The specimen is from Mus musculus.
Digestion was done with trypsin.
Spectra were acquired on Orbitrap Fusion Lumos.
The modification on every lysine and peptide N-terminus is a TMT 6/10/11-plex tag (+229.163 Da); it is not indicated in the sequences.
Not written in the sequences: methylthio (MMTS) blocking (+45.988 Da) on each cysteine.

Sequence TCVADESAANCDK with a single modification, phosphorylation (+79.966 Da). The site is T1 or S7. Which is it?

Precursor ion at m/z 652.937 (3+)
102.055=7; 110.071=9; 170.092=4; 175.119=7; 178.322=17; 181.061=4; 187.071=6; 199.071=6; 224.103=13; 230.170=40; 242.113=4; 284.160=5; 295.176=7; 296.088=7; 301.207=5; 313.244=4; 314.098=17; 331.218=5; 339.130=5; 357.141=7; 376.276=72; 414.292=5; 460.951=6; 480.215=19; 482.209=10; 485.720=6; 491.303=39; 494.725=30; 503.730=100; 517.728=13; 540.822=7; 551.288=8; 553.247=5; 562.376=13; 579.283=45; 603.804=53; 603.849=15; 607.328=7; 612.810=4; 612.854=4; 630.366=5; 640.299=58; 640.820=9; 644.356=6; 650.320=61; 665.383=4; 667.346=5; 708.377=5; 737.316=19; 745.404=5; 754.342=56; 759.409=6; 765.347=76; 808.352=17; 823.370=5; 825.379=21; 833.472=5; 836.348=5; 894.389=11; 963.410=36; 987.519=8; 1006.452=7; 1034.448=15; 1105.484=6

The evidence from b3 at 579.283, b4 at 650.320 and b5 at 765.347 fits S7 and not T1. The position is S7, as in TCVADES[Phospho]AANCDK.

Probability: 99%
Peak annotations: y1 376.276 | y2 491.303 | y3 640.299 | y4 754.342 | y5 825.379 | b1 331.218 | b2 480.215 | b3 579.283 | b4 650.320 | b5 765.347 | b6 894.389 | y4-NH3 737.316 | y5-NH3 808.352 | b7-H3PO4 963.410 | b8-H3PO4 1034.448 | b9-H3PO4 1105.484 | a3 551.288 | internal AD 187.071 | immonium E 102.055 | whole tag 230.170